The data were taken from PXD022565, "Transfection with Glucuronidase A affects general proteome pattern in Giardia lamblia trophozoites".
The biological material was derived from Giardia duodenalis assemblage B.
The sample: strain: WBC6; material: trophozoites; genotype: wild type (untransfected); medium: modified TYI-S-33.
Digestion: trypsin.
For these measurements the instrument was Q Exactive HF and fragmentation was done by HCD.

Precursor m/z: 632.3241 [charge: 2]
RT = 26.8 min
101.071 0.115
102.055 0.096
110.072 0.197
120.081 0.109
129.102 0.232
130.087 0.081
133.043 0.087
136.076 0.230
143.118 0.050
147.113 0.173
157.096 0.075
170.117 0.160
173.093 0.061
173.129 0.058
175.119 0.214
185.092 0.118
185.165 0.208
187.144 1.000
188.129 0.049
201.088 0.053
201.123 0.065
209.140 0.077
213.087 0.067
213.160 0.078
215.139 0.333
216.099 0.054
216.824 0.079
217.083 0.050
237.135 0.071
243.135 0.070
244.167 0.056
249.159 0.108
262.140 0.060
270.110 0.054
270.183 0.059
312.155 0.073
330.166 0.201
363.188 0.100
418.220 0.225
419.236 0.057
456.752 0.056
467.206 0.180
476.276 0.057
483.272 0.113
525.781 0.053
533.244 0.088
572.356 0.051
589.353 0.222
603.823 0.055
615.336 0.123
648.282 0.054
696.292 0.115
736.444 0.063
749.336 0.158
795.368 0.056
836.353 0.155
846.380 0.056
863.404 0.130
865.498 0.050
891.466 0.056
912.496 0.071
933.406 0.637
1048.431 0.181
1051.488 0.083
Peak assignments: y1+ 147.113, y2+ 244.167, y9+ 1051.488, b2+ 213.160, y1-H2O+ 129.102, y1-NH3+ 130.087, a2+ 185.165, Imm-Q 101.071, Imm-F 120.081, Imm-C(cam) 133.043
Candidates:
1. LVC[Carbamidomethyl]SSQFPTPK (90%)
Modified residues: carbamidomethylation on C3; Theoretical neutral mass: 1262.6329 Da; Precursor error: +0.6 ppm; Share of listed intensity explained: 15%; Cleavages seen: 3 of 10; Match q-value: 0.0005; Species: Giardia duodenalis; Order taken from the database: L1-V2, C3-T9
Likely interfering peptide: TLDPSTDDGWR/2 at m/z 631.79, with y1+ 175.119, b2+ 215.139, b3+ 330.166, y3+ 418.220, y4+ 533.244, y7+ 836.353, y8+ 933.406, y9+ 1048.431